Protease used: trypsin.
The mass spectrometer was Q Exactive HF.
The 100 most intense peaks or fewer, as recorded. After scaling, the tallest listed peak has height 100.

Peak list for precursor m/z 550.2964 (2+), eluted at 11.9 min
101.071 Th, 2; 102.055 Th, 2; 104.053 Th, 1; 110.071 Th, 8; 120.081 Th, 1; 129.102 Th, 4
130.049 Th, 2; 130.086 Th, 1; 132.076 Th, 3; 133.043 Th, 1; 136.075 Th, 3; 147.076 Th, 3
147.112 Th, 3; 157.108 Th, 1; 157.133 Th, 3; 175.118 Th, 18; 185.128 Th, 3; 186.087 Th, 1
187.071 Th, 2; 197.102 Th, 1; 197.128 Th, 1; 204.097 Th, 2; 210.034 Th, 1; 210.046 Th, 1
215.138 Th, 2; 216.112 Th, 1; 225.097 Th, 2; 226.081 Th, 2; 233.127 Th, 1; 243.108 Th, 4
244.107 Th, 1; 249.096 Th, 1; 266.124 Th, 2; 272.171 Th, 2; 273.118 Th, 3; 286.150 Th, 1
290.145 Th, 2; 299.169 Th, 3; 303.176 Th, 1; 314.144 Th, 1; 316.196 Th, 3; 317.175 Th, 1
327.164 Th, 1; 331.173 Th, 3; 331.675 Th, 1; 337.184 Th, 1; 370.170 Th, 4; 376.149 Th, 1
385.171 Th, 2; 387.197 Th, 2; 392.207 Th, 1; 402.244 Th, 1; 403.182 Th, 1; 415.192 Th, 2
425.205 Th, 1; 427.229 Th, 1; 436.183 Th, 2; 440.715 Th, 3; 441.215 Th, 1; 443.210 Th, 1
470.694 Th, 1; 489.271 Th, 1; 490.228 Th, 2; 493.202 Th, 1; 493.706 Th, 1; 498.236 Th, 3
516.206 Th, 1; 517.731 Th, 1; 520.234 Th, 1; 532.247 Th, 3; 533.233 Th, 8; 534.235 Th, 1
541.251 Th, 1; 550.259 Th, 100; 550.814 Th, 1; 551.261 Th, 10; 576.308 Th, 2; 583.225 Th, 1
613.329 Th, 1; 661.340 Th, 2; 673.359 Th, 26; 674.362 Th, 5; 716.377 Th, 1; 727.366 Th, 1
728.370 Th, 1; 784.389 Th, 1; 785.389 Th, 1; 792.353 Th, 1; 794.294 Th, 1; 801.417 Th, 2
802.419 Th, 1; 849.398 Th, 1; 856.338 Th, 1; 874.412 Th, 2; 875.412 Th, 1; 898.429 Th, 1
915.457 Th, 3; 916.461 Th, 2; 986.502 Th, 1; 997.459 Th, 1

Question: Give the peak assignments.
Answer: 175.118 (y1+); 303.176 (y2+); 402.244 (y3+); 489.271 (y4+); 576.308 (y5+); 673.359 (y6+); 337.184 (y6++); 801.417 (y7+); 915.457 (y8+); 986.502 (y9+); 185.128 (b2+); 299.169 (b3+); 427.229 (b4+); 157.108 (y1-H2O+); 286.150 (y2-NH3+); 784.389 (y7-NH3+); 392.207 (y7-H2O++); 898.429 (y8-NH3+); 157.133 (a2+); 314.144 (internal ANQ); 101.071 (imm(Q)); 674.362 (y6+ isotope); 785.389 (y7-NH3+ isotope); 802.419 (y7+ isotope); 916.461 (y8+ isotope)

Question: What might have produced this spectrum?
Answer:
* LANQPSSVQR: 0.99

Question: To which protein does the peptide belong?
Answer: Carboxypeptidase B-like (LOC116293333, A0A6P8HLJ0, Actinia tenebrosa), residues 130 to 139.

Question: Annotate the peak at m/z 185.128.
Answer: m/z 185.128 corresponds to b2+, i.e. the first 2 residues (LA), charge 1+.